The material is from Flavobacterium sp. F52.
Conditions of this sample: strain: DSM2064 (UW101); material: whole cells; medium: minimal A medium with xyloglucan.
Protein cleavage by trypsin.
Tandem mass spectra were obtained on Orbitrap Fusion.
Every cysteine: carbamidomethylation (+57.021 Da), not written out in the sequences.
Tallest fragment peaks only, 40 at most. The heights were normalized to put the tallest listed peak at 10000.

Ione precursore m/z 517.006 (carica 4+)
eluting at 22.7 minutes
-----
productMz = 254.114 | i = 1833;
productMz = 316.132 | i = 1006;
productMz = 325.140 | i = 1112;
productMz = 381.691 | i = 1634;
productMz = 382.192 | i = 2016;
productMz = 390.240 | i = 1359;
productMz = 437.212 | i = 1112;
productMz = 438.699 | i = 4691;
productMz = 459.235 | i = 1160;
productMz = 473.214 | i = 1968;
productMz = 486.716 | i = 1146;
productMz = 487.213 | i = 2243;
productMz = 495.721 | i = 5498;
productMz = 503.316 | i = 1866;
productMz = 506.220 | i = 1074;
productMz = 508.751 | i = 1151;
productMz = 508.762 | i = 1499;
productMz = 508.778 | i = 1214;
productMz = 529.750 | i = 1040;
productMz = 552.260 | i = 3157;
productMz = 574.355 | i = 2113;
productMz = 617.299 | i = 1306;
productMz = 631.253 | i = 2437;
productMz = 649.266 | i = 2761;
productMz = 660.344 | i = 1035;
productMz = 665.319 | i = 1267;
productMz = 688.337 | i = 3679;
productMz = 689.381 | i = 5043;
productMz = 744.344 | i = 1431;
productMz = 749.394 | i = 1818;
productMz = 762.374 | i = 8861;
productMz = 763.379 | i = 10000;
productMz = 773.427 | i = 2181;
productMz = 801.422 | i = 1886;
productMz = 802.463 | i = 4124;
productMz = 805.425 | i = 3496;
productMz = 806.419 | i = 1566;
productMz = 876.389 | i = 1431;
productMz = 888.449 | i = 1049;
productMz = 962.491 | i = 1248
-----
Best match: HTHEGSINNLCLDAIKDK (confidence 0.99)
Modified residues: only the fixed ones | Chemical formula: C86H141N27O30S | Intensity explained: 40% | Cleavages seen: 8 of 17 | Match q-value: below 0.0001 | From protein: Argininosuccinate lyase (argH, A0AAC9D488) | Stretches of unproven order: H1-S6, I7-N8, I15-K18
Peak labels: 316.132 -> b6-18^2; 325.140 -> b6^2; 438.699 -> b8^2; 486.716 -> b9-18^2; 495.721 -> b9^2; 503.316 -> y4; 552.260 -> b10^2; 574.355 -> y5; 631.253 -> b6-18; 649.266 -> b6; 689.381 -> y6; 744.344 -> b7-18; 802.463 -> y7; 876.389 -> b8; 962.491 -> y8